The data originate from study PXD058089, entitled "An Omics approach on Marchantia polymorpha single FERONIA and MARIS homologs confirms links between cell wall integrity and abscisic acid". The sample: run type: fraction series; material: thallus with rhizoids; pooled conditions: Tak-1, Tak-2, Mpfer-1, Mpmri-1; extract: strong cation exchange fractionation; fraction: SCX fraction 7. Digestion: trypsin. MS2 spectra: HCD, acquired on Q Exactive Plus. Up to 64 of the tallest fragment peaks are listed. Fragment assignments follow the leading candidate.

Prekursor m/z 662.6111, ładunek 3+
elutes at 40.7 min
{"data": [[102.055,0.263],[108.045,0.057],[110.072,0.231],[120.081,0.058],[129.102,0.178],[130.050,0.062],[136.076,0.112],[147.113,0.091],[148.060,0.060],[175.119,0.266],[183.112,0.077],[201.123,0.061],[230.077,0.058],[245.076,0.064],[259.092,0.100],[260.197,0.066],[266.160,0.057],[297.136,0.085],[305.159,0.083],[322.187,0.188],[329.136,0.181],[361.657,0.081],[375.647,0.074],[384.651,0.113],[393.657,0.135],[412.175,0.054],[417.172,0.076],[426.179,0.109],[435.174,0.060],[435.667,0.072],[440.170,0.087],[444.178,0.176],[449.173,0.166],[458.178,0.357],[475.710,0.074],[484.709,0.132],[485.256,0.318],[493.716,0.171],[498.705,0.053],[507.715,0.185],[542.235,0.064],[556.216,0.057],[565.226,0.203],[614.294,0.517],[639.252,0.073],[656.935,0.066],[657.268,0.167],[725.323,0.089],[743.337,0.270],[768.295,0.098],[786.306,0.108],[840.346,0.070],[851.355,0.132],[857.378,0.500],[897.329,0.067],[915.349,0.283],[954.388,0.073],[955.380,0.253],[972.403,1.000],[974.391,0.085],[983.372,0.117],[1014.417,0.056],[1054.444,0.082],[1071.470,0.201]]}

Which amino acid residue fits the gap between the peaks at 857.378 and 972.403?
The distance between the peaks is 115.025, which fits the residue mass of aspartate (D), 115.027.

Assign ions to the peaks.
imm E 102.055
imm H 110.072
imm F 120.081
imm Y 136.076
y1 175.119
DN internal 230.077
ED internal 245.076
EE internal 259.092
b2 266.160
y2-NH3 305.159
y2 322.187
b5^2 329.136
b6-H2O^2 384.651
b6^2 393.657
b7-H2O^2 449.173
b7^2 458.178
b8-H2O^2 498.705
b8^2 507.715
b4 542.235
b9-H2O^2 556.216
b9^2 565.226
y4 614.294
b5-H2O 639.252
p-NH3^3 656.935
b5 657.268
y5-H2O 725.323
y5 743.337
b6-H2O 768.295
b6 786.306
y6-NH3 840.346
b7-CH4SO 851.355
y6 857.378
b7 915.349
y7-H2O 954.388
y7-NH3 955.380
y7 972.403
b8 1014.417
y8-NH3 1054.444
y8 1071.470

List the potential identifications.
HKM[Oxidation]EDEEVDNEEYFR
Match confidence: 0.99
Not ruled out: none

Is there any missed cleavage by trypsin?
1: after K2.

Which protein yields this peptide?
Peptidase C14 caspase domain-containing protein (AXG93_237s1000, A0A176VKF0), residues 261 to 275.

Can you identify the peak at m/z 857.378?
The peak at m/z 857.378 is the ion y6, which here means the last 6 residues (NEEYFR), charge 1+.